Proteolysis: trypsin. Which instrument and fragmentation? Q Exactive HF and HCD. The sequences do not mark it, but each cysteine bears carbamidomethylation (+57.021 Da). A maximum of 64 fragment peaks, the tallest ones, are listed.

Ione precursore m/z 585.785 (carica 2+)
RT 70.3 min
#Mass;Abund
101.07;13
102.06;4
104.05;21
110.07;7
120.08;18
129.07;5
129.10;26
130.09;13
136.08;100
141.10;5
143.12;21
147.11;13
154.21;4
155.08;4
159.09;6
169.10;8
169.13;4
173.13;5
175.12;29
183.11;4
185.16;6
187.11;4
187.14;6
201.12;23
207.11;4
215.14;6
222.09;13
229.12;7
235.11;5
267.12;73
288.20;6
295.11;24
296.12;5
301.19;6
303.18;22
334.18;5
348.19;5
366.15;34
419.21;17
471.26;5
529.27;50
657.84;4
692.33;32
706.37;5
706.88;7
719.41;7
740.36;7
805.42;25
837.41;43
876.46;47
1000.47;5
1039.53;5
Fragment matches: 175.12 is y1+, 303.18 is y2+, 529.27 is y4+, 692.33 is y5+, 805.42 is y6+, 876.46 is y7+, 1039.53 is y8+, 295.11 is b2+, 366.15 is b3+, 267.12 is a2+, 207.11 is int(YA-CO), 235.11 is int(YA), 348.19 is int(YAL), 101.07 is imm(Q), 102.06 is imm(E), 104.05 is imm(M), 136.08 is imm(Y)
Assignment: MYALYPEQR
Estimated confidence: firm
Modified residues: none
Chemical formula: C53H79N13O15S
Explained intensity: 60%
Cleavages seen: 7 of 8
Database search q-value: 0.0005
Neutral mass: 1169.555 Da
Residues the ladder does not order: P6-E7